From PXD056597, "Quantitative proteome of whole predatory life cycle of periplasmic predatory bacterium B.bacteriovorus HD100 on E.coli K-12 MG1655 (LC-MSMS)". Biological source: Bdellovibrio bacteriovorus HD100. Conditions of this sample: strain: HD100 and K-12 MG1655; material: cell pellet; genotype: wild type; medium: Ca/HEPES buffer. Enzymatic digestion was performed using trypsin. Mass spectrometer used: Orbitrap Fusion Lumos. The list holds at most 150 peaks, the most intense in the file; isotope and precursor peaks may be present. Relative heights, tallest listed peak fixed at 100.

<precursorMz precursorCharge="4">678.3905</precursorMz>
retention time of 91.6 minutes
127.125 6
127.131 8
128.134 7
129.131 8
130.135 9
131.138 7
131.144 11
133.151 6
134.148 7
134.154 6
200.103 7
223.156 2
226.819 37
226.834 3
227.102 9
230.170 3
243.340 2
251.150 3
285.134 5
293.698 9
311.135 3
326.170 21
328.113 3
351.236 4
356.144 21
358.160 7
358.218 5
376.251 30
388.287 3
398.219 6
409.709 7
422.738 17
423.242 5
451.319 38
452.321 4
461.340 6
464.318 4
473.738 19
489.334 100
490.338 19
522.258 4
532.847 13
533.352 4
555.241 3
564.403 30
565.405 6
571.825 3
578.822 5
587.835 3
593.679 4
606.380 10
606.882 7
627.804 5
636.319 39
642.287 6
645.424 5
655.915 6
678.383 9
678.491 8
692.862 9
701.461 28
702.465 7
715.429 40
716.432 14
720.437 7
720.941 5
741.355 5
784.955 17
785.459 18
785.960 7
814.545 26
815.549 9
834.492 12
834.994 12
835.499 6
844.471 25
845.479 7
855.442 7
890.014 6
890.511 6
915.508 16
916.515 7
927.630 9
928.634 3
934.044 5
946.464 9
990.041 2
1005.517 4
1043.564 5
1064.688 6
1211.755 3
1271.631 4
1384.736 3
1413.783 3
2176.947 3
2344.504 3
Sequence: [TMTpro]-ALPEEAQVEEVFHILHLK[TMTpro], probability 99%
PTMs: a TMTpro tag on the N-terminus and a TMTpro tag on K18 | Molecular formula: C113[13C]14H202N26[15N]4O34 | Precursor mass error: -0.8 ppm | Share of listed intensity explained: 72% | Bond coverage: 16 of 17 | Measured neutral mass: 2709.533 Da | Residues the ladder does not order: P3-E4
Peak assignments:
* 451.319 = y1
* 564.403 = y2
* 701.461 = y3
* 351.236 = y3++
* 814.545 = y4
* 927.630 = y5
* 464.318 = y5++
* 1064.688 = y6
* 532.847 = y6++
* 1211.755 = y7
* 606.380 = y7++
* 655.915 = y8++
* 720.437 = y9++
* 784.955 = y10++
* 834.492 = y11++
* 934.044 = y13++
* 376.251 = b1
* 489.334 = b2
* 715.429 = b4
* 844.471 = b5
* 915.508 = b6
* 1043.564 = b7
* 890.014 = y12-NH3++
* 990.041 = y14-NH3++
* 461.340 = a2
* 200.103 = AQ internal
* 223.156 = HI-CO internal
* 227.102 = PE internal
* 251.150 = HI internal
* 285.134 = FH internal
* 356.144 = PEE internal
* 358.160 = VEE internal
* 398.219 = FHI internal
* 555.241 = PEEAQ internal
* 127.125 = reporter ion
* 127.131 = reporter ion
* 128.134 = reporter ion
* 129.131 = reporter ion
* 130.135 = reporter ion
* 131.138 = reporter ion
* 131.144 = reporter ion
* 133.151 = reporter ion
* 134.148 = reporter ion
* 134.154 = reporter ion
* 452.321 = y1 iso1
* 490.338 = b2 iso1
* 533.352 = y6++ iso1
* 565.405 = y2 iso1
* 606.882 = y7++ iso1
* 702.465 = y3 iso1
* 716.432 = b4 iso1
* 720.941 = y9++ iso1
* 785.459 = y10++ iso1
* 785.960 = y10++ iso2
* 815.549 = y4 iso1
* 834.994 = y11++ iso1
* 835.499 = y11++ iso2
* 845.479 = b5 iso1
* 890.511 = y12-NH3++ iso1
* 916.515 = b6 iso1
* 928.634 = y5 iso1